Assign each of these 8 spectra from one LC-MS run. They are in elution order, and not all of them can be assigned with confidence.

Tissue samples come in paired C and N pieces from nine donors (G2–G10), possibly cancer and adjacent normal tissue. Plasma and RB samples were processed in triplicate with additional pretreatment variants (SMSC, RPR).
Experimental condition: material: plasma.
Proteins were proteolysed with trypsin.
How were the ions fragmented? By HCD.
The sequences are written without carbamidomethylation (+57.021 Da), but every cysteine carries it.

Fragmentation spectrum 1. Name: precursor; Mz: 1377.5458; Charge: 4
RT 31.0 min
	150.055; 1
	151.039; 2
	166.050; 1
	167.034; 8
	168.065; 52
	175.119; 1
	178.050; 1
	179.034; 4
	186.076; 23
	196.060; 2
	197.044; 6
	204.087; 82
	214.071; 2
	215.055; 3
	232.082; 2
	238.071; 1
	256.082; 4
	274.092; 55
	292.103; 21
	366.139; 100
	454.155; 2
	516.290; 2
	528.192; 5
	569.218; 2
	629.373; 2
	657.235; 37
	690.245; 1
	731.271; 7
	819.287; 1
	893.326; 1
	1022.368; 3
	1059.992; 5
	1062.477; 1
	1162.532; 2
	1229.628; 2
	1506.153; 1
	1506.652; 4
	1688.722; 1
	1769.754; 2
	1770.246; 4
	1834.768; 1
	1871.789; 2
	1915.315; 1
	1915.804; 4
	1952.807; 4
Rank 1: none found
Observed mass: 5506.154 Da

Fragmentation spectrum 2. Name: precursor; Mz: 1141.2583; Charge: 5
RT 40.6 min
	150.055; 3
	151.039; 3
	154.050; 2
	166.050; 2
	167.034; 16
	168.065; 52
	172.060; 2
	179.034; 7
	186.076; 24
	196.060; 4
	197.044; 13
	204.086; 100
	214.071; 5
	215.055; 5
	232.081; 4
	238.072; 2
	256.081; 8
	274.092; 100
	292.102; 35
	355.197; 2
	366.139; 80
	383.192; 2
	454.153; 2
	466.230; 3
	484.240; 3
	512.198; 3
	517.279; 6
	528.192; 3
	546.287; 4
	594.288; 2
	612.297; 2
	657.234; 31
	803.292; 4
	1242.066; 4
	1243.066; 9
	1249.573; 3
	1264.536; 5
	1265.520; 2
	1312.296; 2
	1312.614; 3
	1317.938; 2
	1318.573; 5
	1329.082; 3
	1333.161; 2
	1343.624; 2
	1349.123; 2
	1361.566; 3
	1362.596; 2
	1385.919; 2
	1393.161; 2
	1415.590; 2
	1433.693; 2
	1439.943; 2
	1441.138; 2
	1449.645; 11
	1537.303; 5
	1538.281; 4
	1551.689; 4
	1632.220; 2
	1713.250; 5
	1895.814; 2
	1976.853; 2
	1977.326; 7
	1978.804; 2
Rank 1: no reliable match
Observed mass: 5701.255 Da

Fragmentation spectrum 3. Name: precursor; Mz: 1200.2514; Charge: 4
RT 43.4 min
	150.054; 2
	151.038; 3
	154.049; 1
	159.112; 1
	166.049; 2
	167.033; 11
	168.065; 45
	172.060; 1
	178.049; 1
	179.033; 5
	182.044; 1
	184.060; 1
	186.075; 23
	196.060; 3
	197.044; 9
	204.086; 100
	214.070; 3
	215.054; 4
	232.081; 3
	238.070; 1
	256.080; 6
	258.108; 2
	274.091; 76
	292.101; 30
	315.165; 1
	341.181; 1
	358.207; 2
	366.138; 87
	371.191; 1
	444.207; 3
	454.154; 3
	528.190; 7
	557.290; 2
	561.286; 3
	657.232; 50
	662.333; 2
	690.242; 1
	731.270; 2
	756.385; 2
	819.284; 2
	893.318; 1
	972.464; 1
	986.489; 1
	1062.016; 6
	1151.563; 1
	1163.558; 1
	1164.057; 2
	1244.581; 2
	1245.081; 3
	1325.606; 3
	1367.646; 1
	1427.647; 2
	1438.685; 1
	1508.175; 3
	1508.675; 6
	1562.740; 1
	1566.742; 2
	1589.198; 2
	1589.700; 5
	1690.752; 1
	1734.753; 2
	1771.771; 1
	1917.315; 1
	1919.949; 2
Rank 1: SVQEIQATFFYFTPNK, glycosylated (about 2878 Da of glycan, composition uncertain)
Confidence: 90%
Also possible: none
Observed mass: 4796.976 Da
Identified fragments: 204.086 is ox HexNAc; 366.138 is ox HexHexNAc; 274.091 is ox NeuAc-H2O; 657.232 is ox HexHexNAcNeuAc; 168.065 is ox HexNAc-2H2O; 292.101 is ox NeuAc; 186.075 is ox HexNAc-H2O; 528.190 is ox Hex2HexNAc; 1062.016 is Y1²⁺; 444.207 is b4; 1245.081 is Y3²⁺ 13C; 1325.606 is Y4²⁺; 1919.949 is Y0; 1164.057 is Y2²⁺ 13C; 258.108 is QE internal; 756.385 is b7; 358.207 is y3; 557.290 is b5; 1244.581 is Y3²⁺; 1562.740 is b13; 315.165 is b3; 1163.558 is Y2²⁺; 341.181 is y3-NH3; 159.112 is a2; 1151.563 is b10; 986.489 is b9-H2O; 371.191 is QEI internal

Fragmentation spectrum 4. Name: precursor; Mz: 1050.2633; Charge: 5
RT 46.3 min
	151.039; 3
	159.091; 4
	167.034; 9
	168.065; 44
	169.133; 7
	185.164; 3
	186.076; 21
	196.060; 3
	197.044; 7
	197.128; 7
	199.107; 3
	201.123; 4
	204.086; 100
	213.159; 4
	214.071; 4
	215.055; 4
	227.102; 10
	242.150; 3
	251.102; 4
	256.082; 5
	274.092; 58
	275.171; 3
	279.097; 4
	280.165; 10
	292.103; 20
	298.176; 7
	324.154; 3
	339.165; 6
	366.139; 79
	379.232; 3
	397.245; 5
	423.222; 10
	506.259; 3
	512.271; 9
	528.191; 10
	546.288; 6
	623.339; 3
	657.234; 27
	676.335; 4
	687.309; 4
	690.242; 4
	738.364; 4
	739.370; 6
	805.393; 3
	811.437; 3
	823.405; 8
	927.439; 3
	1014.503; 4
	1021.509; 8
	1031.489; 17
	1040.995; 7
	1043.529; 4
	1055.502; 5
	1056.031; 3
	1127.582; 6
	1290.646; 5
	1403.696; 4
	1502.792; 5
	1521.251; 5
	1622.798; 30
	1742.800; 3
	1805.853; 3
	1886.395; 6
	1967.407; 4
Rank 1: IVLDPSGSMNIYLVLDGSDSIGASN[+2204.7724]FTGAK at M+1
Confidence: 90%
Also possible: none
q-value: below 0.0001
Observed mass: 5246.280 Da (M+1 peak)
Identified fragments: 204.086 is ox HexNAc; 366.139 is ox HexHexNAc; 274.092 is ox NeuAc-H2O; 168.065 is ox HexNAc-2H2O; 1622.798 is Y1²⁺; 657.234 is ox HexHexNAcNeuAc; 186.076 is ox HexNAc-H2O; 292.103 is ox NeuAc; 528.191 is ox Hex2HexNAc; 1886.395 is Y4²⁺; 1127.582 is b11; 1502.792 is b14; 1290.646 is b12; 1521.251 is Y0²⁺; 201.123 is y2-NH3; 1014.503 is b10; 1403.696 is b13; 1967.407 is Y5²⁺; 213.159 is b2; 185.164 is a2; 506.259 is y5-NH3; 242.150 is IGA internal; 275.171 is y3

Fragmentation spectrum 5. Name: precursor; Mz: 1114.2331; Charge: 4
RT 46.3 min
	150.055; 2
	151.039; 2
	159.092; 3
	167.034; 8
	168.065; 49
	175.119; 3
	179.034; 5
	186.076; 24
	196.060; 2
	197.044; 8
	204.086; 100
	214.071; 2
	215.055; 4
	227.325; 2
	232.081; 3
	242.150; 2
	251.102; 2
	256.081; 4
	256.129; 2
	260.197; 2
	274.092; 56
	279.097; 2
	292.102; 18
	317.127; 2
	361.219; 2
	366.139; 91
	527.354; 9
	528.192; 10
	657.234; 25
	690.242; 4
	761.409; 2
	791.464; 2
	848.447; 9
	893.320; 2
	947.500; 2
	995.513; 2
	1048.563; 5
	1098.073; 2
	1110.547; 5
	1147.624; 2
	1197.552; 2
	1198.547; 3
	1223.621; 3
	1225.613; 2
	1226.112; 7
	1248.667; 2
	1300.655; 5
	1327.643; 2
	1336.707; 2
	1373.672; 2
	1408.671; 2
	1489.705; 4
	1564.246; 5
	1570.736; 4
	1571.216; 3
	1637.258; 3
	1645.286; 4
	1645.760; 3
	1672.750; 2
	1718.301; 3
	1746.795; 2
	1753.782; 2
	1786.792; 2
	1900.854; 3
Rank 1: AFITN[+2204.7724]FSMIIDGM[+15.9949]TYPGIIK at M+1
Confidence: 90%
Also possible: none
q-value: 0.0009
Observed mass: 4452.903 Da (M+1 peak)
Identified fragments: 204.086 is ox HexNAc; 366.139 is ox HexHexNAc; 274.092 is ox NeuAc-H2O; 168.065 is ox HexNAc-2H2O; 657.234 is ox HexHexNAcNeuAc; 186.076 is ox HexNAc-H2O; 292.102 is ox NeuAc; 528.192 is ox Hex2HexNAc; 527.354 is y5; 1226.112 is Y1²⁺; 1110.547 is y10; 1570.736 is Y5²⁺; 1489.705 is Y4²⁺; 1223.621 is y11; 1408.671 is Y3²⁺; 1327.643 is Y2²⁺; 995.513 is y9; 260.197 is y2; 1336.707 is y12; 791.464 is y7

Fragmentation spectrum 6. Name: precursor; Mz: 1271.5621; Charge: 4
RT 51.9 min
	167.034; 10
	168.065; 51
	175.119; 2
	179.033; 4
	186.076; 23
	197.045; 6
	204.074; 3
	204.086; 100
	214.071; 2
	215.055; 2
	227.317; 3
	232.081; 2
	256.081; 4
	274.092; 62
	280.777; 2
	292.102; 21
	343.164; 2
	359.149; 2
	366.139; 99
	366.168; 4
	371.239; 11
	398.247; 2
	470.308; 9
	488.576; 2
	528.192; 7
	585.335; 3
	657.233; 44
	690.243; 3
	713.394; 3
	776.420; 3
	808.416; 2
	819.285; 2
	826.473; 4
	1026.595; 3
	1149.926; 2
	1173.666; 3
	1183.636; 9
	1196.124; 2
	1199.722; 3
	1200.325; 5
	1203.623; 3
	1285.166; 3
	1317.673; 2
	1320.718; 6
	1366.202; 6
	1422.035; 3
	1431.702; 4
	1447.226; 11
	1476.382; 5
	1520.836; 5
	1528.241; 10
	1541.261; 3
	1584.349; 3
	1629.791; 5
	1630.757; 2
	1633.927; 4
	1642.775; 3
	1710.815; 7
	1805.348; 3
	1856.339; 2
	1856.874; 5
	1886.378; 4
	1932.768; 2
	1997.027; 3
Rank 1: VSNQTLSLFFTVLQDVPVR plus an N-glycan near 2920 Da; its composition is open
Confidence: 90%
Also possible: none
Observed mass: 5082.219 Da
Identified fragments: 204.086 is ox HexNAc; 366.139 is ox HexHexNAc; 274.092 is ox NeuAc-H2O; 168.065 is ox HexNAc-2H2O; 657.233 is ox HexHexNAcNeuAc; 186.076 is ox HexNAc-H2O; 292.102 is ox NeuAc; 371.239 is y3; 1447.226 is Y4²⁺; 1528.241 is Y5²⁺; 470.308 is y4; 1183.636 is Y1²⁺; 528.192 is ox Hex2HexNAc; 1366.202 is Y3²⁺; 1320.718 is y11; 1520.836 is y13; 826.473 is y7; 1633.927 is y14; 713.394 is y6; 1285.166 is Y2²⁺; 585.335 is y5; 1026.595 is y9; 1173.666 is y10; 175.119 is y1

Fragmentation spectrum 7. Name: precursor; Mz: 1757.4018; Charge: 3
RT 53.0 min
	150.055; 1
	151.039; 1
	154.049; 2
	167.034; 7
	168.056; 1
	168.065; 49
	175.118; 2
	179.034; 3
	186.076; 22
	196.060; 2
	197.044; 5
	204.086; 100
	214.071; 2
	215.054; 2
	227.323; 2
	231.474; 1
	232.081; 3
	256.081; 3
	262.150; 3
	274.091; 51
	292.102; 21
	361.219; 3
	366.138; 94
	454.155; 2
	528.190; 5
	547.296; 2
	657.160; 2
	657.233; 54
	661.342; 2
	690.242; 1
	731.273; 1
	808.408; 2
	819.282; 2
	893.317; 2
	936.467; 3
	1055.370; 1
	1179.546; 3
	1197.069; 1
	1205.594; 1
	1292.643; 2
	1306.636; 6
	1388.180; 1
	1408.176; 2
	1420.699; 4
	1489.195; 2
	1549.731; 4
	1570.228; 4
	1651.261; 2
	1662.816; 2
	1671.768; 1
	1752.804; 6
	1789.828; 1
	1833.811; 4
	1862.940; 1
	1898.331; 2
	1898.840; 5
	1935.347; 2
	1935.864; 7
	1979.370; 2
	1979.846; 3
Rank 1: MLN[+2861.0001]TSSLLEQLNEQFNWVSR
Confidence: 90%
Also possible: none
Precursor mass error: +0.8 ppm
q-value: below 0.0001
Observed mass: 5269.184 Da
Identified fragments: 204.086 is ox HexNAc; 366.138 is ox HexHexNAc; 657.233 is ox HexHexNAcNeuAc; 274.091 is ox NeuAc-H2O; 168.065 is ox HexNAc-2H2O; 186.076 is ox HexNAc-H2O; 292.102 is ox NeuAc; 1306.636 is Y1²⁺; 528.190 is ox Hex2HexNAc; 1549.731 is y12; 1420.699 is y11; 1570.228 is Y4²⁺; 1179.546 is y9; 262.150 is y2; 936.467 is y7; 361.219 is y3; 661.342 is y5; 1292.643 is y10; 1662.816 is y13; 1651.261 is Y5²⁺; 547.296 is y4; 1489.195 is Y3²⁺; 1408.176 is Y2²⁺; 175.118 is y1; 808.408 is y6; 1862.940 is y15

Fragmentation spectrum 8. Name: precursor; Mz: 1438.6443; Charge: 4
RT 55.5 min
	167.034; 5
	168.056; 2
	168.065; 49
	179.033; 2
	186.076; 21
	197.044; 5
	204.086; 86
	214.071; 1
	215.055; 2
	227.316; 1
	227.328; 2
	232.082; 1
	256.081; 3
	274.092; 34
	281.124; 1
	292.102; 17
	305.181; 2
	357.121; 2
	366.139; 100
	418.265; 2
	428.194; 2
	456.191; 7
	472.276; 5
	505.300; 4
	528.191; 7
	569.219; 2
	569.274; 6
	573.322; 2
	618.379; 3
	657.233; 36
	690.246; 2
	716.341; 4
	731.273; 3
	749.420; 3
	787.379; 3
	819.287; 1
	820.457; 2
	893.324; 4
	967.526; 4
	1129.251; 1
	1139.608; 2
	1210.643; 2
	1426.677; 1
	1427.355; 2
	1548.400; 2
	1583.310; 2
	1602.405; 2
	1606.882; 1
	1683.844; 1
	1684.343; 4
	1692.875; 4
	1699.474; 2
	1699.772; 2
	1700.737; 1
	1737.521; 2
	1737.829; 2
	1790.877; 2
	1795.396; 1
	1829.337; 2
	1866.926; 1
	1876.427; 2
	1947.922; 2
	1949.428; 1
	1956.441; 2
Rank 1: no confident match
Observed mass: 5750.548 Da